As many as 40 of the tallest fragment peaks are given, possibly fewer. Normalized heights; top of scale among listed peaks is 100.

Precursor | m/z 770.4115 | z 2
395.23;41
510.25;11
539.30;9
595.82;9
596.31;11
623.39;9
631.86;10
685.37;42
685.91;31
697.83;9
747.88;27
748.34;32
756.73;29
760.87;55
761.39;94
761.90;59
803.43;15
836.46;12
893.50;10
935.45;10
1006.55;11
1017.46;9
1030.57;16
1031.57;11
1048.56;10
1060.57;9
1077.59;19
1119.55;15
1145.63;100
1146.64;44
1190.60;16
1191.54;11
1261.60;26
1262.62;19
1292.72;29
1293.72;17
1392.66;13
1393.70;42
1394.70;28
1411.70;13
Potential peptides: {"AVYEALRGGLDFTK": "99%"}
Modifications: none | Explained intensity: 57% | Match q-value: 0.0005
Labelled peaks:
mz,ion
1145.63,b11
761.39,p-H2O^2
1146.64,b11+i
685.37,y12^2
1393.70,b13
395.23,y3
1292.72,b12
1394.70,b13+i
1077.59,y10
1293.72,b12+i
1030.57,b10
803.43,b7
1006.55,y9
510.25,y4
1031.57,b10+i
893.50,y8
539.30,y10^2
623.39,y5
1060.57,y10-NH3

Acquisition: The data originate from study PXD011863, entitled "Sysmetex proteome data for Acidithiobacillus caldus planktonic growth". Sample organism: Acidithiobacillus caldus. Conditions of this sample: material: planktonic cells. The peptides come from proteins digested with trypsin. Spectra were acquired on LTQ Orbitrap Elite. Fragment m/z values are accurate only to about 0.5.